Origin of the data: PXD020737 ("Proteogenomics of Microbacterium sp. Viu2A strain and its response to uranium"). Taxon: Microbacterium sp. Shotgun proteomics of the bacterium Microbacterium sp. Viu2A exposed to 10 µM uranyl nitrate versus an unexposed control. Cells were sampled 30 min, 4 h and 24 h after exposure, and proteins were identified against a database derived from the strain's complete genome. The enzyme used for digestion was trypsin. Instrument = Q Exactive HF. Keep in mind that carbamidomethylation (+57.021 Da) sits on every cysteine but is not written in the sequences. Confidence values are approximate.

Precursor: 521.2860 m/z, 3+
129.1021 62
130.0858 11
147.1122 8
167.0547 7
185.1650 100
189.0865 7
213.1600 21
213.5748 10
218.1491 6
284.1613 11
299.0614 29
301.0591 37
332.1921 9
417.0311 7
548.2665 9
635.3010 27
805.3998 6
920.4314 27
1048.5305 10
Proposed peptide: IVSTLKDGISSENAK
Confidence: 99%
Chemical formula: C66H116N18O25; Matched intensity: 75%; Cleavages seen: 9 of 14; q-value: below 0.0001; Protein match: YajQ family cyclic di-GMP-binding protein (NMQ05_14680, A0ACD4B4C5); Location: 93-107; Measured neutral mass: 1560.836 Da
Ion assignments: [(129.1021, "y1-H2O"), (130.0858, "y1-NH3"), (147.1122, "y1"), (185.1650, "a2"), (189.0865, "int(ST)"), (213.1600, "b2"), (218.1491, "y2"), (332.1921, "y3"), (548.2665, "y5"), (635.3010, "y6"), (805.3998, "y8"), (920.4314, "y9"), (1048.5305, "y10")]